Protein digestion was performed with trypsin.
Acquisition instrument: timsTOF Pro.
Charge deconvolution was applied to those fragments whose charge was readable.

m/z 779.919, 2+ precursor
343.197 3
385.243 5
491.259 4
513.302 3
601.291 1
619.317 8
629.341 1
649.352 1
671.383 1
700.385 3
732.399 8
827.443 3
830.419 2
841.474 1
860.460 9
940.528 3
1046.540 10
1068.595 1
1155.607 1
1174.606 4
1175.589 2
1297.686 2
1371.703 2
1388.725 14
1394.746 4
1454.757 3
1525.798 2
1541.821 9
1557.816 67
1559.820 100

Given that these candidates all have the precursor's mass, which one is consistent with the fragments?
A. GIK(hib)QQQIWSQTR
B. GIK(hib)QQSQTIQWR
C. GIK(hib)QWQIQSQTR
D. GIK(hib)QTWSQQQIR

Option C. Ion types: b and y; matched: 8 for A, 5 for B, 13 for C and 5 for D.

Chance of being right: 90%
Labelled peaks: 385.243 = b3, 491.259 = y4, 513.302 = b4, 619.317 = y5, 732.399 = y6, 827.443 = b6, 860.460 = y7, 940.528 = b7, 1046.540 = y8, 1068.595 = b8, 1155.607 = b9, 1174.606 = y9, 1371.703 = y10-NH3, 1388.725 = y10